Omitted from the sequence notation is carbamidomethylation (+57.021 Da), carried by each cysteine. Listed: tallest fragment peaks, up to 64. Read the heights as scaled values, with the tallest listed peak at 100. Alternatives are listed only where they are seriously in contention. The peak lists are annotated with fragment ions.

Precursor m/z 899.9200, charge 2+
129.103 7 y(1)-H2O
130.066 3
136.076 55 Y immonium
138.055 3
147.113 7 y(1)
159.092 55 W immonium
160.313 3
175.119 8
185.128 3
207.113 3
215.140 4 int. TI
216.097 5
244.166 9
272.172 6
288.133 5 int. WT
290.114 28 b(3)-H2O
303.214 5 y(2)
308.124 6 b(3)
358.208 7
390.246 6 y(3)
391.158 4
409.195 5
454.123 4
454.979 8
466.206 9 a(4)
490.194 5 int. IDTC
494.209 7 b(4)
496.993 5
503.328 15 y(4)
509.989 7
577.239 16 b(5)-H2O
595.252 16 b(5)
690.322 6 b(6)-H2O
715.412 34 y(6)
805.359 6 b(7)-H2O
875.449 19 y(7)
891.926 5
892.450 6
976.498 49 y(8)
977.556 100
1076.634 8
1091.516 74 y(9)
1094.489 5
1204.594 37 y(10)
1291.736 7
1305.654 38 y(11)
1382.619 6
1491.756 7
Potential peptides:
* GSYWTIDTCPDISRK (prob. 90%)
Modified residues: only the fixed ones; Calculated mass: 1797.8356 Da; Share of listed intensity explained: 69%; Bonds covered: 11 of 14; Source protein: Forkhead box protein J2 (FOXJ2, Q9P0K8); Location: 137-151; Organism: Homo sapiens; Order not fixed by the main ion series: G1-Y3, P10-D11

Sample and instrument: The sample was obtained from Homo sapiens. Recorded for this sample: strain: HEK293T; material: cells; method: Q Exactive, data-dependent MS/MS. The peptides result from digestion with trypsin. Fragmentation mode: HCD.